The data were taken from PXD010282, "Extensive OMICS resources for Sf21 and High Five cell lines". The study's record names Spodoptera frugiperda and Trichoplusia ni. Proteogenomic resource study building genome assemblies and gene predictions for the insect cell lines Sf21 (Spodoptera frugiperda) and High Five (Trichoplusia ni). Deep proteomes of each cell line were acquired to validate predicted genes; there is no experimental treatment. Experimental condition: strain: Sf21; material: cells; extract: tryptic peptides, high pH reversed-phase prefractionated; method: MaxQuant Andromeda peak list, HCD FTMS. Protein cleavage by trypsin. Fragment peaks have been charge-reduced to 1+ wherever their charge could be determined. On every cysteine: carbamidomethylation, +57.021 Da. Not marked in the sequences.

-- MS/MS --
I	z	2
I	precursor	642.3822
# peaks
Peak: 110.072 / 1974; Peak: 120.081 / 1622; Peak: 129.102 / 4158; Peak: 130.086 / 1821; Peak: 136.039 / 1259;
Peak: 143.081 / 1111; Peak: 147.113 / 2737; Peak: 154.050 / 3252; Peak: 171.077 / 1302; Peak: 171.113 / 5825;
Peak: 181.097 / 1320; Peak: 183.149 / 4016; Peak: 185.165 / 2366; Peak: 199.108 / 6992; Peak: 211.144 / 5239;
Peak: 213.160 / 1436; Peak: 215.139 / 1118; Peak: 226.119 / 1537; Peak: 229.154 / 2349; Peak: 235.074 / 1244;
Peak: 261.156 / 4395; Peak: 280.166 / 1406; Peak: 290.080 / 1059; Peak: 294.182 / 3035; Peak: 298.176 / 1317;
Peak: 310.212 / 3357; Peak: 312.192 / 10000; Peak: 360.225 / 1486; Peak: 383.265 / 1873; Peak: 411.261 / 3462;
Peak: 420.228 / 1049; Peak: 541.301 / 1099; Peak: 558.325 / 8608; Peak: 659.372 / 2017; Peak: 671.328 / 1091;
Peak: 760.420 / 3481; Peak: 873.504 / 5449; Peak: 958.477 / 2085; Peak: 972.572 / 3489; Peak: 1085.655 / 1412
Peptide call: TPLVLTTPTVNK, 0.99
Modifications: none; Molecular formula: C58H102N14O18; Mass error: +0.2 ppm; Intensity explained: 82%; Bonds covered: 9 of 11; Source protein: Zinc finger protein 830 (LOC118281670, A0A2H1WP75); Location: 144-155
Interpreted peaks: 147.113 -> y1 +K | 261.156 -> y2 +N | 360.225 -> y3 +V | 558.325 -> y5 +PT | 659.372 -> y6 +T | 760.420 -> y7 +T | 873.504 -> y8 +L | 972.572 -> y9 +V | 1085.655 -> y10 +L | 199.108 -> b2 +TP | 312.192 -> b3 +L | 411.261 -> b4 +V | 129.102 -> y1-H2O | 130.086 -> y1-NH3 | 541.301 -> y5-NH3 | 181.097 -> b2-H2O | 294.182 -> b3-H2O | 171.113 -> a2 | 383.265 -> a4 | 183.149 -> int PL-CO | 185.165 -> int LV-CO | 211.144 -> int PL | 213.160 -> int LV | 215.139 -> int LT | 280.166 -> int PTV-H2O | 298.176 -> int PTV | 310.212 -> int PLV